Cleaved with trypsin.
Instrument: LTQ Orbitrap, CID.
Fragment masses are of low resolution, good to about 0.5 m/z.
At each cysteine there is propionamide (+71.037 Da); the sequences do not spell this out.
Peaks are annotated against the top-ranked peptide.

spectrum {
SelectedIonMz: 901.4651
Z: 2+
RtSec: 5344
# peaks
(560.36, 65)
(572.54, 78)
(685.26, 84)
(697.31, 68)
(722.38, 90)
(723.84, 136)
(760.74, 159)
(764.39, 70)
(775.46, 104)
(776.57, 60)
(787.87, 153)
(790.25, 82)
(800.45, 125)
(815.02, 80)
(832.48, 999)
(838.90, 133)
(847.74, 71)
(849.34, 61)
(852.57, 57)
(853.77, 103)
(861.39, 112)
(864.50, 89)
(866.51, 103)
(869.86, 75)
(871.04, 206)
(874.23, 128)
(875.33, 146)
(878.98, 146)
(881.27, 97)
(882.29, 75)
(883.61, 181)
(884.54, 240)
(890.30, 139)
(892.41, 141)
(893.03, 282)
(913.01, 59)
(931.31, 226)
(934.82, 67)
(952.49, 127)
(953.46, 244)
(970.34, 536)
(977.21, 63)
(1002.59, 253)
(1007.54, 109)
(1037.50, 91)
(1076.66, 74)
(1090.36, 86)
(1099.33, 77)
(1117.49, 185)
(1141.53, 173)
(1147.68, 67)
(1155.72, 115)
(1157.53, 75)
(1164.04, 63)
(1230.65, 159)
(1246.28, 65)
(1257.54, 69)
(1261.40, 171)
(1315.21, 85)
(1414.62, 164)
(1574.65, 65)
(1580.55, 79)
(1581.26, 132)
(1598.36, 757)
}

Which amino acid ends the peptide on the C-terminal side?
K = lysine.

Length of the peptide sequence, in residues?
A total of 18 residues.

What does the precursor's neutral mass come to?
1800.916 Da [(m/z − 1.00728) × 2].

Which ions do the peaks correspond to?
y6 at 560.36, y8 at 775.46, y9 at 832.48, y10 at 931.31, y11 at 1002.59, y12 at 1117.49, y13 at 1230.65, y16 at 1574.65, y16++ at 787.87, b6 at 685.26, b7 at 800.45, b9 at 970.34, b11 at 1141.53, b14 at 1414.62, b9-H2O at 952.49, b9-NH3 at 953.46, b16-H2O at 1580.55, p-H2O++ at 892.41, y8 M+1 at 776.57

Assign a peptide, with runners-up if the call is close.
NITDQLDAVGNTTAAIGK
Confidence: secure

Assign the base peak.
The identity of the m/z 832.48 peak is y9: the last 9 residues (GNTTAAIGK), charge 1+.